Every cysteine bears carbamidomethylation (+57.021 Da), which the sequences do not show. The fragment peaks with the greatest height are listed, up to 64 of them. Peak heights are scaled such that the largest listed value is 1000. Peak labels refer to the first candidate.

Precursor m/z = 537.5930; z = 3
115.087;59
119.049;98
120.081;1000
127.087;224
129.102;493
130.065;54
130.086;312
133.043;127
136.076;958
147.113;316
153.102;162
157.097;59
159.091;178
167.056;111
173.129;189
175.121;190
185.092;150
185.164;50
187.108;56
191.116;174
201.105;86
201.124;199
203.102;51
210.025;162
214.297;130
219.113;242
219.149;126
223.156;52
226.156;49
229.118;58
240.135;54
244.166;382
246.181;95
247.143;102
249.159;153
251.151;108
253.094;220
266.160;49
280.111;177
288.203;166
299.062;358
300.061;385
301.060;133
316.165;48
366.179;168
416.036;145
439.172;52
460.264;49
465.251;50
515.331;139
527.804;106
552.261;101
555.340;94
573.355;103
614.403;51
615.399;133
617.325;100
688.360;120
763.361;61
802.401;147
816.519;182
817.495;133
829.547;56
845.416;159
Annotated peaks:
- y1 +K, 147.113
- y2 +V, 246.181
- y5 +NQE, 617.325
- y6 +A, 688.360
- y7 +N, 802.401
- b2 +FA, 219.113
- b3 +F, 366.179
- b4 +V, 465.251
- y1-H2O, 129.102
- y1-NH3, 130.086
- b2-H2O, 201.105
- a2, 191.116
- immonium F, 120.081
- immonium C(cam), 133.043
Ranking: {"FAFVSPCNANQEVK": "high, 99%"}
Modifications: only the fixed ones | Elemental formula: C71H107N19O22S | Precursor error: +0.8 ppm | Share of listed intensity explained: 32% | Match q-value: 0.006 | Protein match: Uncharacterized protein (DPMN_089093, A0A9D4KVR5) | Neutral mass: 1609.757 Da | Residues the ladder does not order: F1-A2, S5-C7, N10-E12

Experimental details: The biological material was derived from Dreissena polymorpha. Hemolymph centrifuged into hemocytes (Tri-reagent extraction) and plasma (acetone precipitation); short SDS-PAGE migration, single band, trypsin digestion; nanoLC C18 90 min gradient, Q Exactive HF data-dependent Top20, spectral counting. The proteins were cleaved with trypsin. Spectra from Q Exactive HF.